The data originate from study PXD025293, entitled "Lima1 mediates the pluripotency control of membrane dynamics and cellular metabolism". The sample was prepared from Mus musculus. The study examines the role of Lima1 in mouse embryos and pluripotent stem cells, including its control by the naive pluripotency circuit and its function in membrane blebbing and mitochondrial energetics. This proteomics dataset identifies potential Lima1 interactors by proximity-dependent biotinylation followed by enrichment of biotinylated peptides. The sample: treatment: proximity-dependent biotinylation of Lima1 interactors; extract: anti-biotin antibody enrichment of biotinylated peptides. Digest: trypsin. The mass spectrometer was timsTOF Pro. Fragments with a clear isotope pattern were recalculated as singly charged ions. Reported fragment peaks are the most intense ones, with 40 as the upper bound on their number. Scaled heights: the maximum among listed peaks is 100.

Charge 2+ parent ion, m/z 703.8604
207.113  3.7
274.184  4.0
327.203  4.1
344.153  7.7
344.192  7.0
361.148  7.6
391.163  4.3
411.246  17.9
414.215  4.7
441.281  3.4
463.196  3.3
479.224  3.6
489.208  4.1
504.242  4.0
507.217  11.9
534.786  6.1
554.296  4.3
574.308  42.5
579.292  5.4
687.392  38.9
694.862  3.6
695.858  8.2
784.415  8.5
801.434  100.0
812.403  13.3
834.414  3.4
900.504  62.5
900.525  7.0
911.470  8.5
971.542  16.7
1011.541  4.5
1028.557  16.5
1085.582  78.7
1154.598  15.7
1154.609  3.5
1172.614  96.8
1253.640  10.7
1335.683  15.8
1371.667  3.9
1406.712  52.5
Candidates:
1) AYSGGAVNLYHVR, 0.99
Mods: none | Chemical formula: C63H95N19O18 | Theoretical neutral mass: 1405.7102 Da | Share of listed intensity explained: 85% | Bonds covered: 11 of 12 | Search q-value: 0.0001 | Protein: Proteasome subunit beta type-5 (Psmb5, O55234) | Organism: Mus musculus | Observed mass: 1405.706 Da | Specificity: one end was not made by the enzyme
Matched peaks:
207.11: a2
274.18: y2
327.20: int. VNL
361.15: b4-H2O
411.25: y3
414.22: int. LYH
479.22: a6
489.21: b6-H2O
507.22: b6
534.79: y10-NH3 2+
574.31: y4
687.39: y5
694.86: p-H2O 2+
784.42: y6-NH3
801.43: y6
900.50: y7
971.54: y8
1011.54: y9-NH3
1028.56: y9
1085.58: y10
1154.61: y11-H2O
1172.61: y11
1335.68: y12
1406.71: p